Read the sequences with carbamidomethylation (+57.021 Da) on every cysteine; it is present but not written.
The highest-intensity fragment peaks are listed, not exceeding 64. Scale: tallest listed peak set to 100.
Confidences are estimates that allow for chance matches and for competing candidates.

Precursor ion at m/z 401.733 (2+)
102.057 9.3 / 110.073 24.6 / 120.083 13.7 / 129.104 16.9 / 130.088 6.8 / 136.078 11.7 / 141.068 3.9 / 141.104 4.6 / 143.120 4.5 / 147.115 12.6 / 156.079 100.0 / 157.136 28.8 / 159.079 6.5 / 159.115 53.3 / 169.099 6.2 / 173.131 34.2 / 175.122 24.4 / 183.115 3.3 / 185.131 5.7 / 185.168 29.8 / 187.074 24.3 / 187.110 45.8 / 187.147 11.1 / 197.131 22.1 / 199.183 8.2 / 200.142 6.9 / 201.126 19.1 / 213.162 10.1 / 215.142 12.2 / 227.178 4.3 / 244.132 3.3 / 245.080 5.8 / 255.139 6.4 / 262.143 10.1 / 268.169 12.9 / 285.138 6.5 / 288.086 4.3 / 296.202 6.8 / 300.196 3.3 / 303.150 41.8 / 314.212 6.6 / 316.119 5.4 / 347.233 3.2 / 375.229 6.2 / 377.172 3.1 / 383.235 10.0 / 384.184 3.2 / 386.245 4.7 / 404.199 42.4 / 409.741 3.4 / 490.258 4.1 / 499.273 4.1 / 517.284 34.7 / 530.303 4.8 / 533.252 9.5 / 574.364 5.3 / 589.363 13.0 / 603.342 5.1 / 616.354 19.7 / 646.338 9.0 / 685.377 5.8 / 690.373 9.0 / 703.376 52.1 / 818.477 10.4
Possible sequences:
#1 VSVITFH: very high, 99%
Calculated mass: 801.4385 Da; Explained intensity: 55%; Backbone bonds with an ion: 5 of 6; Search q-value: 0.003; Termini: one end was not made by the enzyme; Order taken from the database: V1-S2
Fragment annotation:
156.079 y1
159.115 a2
187.110 b2
404.199 y3
303.150 y2
517.284 y4
185.168 VI-CO internal
110.073 H immonium
197.131 IT-H2O internal
616.354 y5
120.083 F immonium
268.169 b3-H2O
215.142 IT internal
187.147 IT-CO internal
213.162 VI internal
296.202 VIT-H2O internal
314.212 VIT internal
285.138 y2-H2O
169.099 b2-H2O
685.377 y6-H2O
499.273 y4-H2O
300.196 SVI internal

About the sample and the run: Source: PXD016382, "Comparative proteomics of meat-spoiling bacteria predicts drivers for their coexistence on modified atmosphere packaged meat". Sample details: material: bacterial cells; medium: meat simulation medium; time: exponential growth phase. Protease used: trypsin. The peptide ions were fragmented by HCD; the mass spectrometer was Q Exactive HF-X.